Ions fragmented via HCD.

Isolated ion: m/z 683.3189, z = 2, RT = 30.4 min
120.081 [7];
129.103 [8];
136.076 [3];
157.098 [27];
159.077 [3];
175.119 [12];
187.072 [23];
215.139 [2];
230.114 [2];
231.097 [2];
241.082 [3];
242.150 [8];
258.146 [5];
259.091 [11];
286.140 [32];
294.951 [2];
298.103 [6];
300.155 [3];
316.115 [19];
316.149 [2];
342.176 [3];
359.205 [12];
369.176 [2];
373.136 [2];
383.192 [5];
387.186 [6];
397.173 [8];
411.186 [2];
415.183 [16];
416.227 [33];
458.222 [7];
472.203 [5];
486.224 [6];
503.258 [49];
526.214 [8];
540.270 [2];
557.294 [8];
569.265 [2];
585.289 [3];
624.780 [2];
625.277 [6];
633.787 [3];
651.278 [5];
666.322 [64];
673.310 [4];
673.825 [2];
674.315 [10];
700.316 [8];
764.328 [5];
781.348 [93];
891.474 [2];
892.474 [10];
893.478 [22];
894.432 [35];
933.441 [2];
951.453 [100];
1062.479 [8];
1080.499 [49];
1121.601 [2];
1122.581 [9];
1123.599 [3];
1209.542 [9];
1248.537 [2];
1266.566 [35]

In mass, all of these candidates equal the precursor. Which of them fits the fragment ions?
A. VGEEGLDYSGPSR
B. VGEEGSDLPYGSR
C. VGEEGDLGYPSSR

Answer: A

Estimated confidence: secure, 99%
What each peak is:
175.119  y1
359.205  y3
416.227  y4
503.258  y5
666.322  y6
781.348  y7
894.432  y8
951.453  y9
1080.499  y10
1209.542  y11
1266.566  y12
633.787  y12^2
157.098  b2
286.140  b3
415.183  b4
472.203  b5
585.289  b6
700.316  b7
342.176  y3-NH3
764.328  y7-NH3
933.441  y9-H2O
1062.479  y10-H2O
624.780  y12-H2O^2
625.277  y12-NH3^2
397.173  b4-H2O
129.103  a2
258.146  a3
387.186  a4
557.294  a6
674.315  parent-H2O^2
159.077  int GE-CO
187.072  int GE
231.097  int EE-CO
241.082  int EE-H2O
259.091  int EE
298.103  int GEE-H2O
300.155  int EGL
316.115  int GEE
373.136  int GEEG
136.076  immonium Y